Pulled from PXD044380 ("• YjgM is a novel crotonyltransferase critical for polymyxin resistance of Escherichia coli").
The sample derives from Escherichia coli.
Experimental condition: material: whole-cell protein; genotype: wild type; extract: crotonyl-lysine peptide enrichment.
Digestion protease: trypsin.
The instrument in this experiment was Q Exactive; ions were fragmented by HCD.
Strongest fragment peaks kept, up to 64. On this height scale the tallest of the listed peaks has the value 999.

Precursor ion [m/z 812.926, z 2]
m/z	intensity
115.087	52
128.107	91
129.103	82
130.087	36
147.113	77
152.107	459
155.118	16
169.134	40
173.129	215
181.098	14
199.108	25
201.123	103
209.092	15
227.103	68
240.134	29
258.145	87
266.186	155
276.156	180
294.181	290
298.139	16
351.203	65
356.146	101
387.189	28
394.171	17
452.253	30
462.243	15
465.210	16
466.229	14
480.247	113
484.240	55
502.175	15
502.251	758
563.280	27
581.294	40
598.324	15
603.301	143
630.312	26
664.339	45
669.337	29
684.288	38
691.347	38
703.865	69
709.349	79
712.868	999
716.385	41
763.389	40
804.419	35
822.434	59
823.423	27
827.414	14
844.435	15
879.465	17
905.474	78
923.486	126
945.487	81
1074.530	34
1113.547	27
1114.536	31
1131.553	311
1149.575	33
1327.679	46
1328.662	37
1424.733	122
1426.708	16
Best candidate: VTPK[Crotonyl]GETQLTPEEK
ID confidence: 99%
Formula: C71H117N17O26
Theoretical neutral mass: 1623.8356 Da
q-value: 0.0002
Taxon: Escherichia coli
Precursor neutral mass: 1623.837 Da
Residues the ladder does not order: P11-E12
Assignments:
115.087	52	?
128.107	91	?
129.103	82	y1-H2O
130.087	36	y1-NH3
147.113	77	y1
152.107	459	?
155.118	16	?
169.134	40	?
173.129	215	a2
181.098	14	TP-H2O internal
199.108	25	TP internal
201.123	103	b2
209.092	15	PE-H2O internal
227.103	68	PE internal
240.134	29	?
258.145	87	y2-H2O
266.186	155	PK[Crotonyl]-CO internal
276.156	180	y2
294.181	290	PK[Crotonyl] internal
298.139	16	?
351.203	65	PK[Crotonyl]G internal
356.146	101	PEE internal
387.189	28	y3-H2O
394.171	17	?
452.253	30	TPK[Crotonyl]G internal
462.243	15	?
465.210	16	?
466.229	14	?
480.247	113	PK[Crotonyl]GE internal
484.240	55	y4-H2O
502.175	15	?
502.251	758	y4
563.280	27	?
581.294	40	PK[Crotonyl]GET internal
598.324	15	?
603.301	143	y5
630.312	26	?
664.339	45	y11++
669.337	29	?
684.288	38	?
691.347	38	?
703.865	69	y12-H2O++
709.349	79	PK[Crotonyl]GETQ internal
712.868	999	y12++
716.385	41	y6
763.389	40	y13++
804.419	35	prec-NH3++
822.434	59	?
823.423	27	?
827.414	14	y7-NH3
844.435	15	y7
879.465	17	?
905.474	78	?
923.486	126	?
945.487	81	y8
1074.530	34	y9
1113.547	27	y10-H2O
1114.536	31	y10-NH3
1131.553	311	y10
1149.575	33	?
1327.679	46	y11
1328.662	37	?
1424.733	122	y12
1426.708	16	?